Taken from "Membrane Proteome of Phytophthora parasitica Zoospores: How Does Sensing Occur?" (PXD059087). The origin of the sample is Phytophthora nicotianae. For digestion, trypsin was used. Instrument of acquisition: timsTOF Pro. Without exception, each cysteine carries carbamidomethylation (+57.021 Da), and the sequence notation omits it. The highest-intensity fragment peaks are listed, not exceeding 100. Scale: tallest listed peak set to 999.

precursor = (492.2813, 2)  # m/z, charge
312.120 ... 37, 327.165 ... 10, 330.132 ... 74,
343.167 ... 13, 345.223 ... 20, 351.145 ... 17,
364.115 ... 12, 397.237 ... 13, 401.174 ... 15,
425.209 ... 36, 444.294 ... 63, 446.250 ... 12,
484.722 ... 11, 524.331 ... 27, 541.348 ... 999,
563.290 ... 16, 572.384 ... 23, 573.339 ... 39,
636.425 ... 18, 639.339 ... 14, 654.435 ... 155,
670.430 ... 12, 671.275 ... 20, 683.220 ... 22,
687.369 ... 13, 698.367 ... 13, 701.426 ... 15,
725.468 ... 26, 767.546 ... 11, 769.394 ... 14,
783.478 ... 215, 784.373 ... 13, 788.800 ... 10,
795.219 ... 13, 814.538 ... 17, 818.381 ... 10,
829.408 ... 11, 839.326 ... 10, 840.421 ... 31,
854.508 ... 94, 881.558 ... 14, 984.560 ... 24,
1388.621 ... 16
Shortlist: {"EAELPVIGR": "99%"}
Mods: none
Formula: C43H74N12O14
Monoisotopic mass: 982.5447 Da
Precursor error: +3.4 ppm
Explained intensity: 76%
Stretches of unproven order: I7-R9
Assignments: 345.223 [y3], 444.294 [y4], 541.348 [y5], 654.435 [y6], 783.478 [y7], 854.508 [y8], 330.132 [b3], 639.339 [b6], 312.120 [b3-H2O], 425.209 [b4-H2O]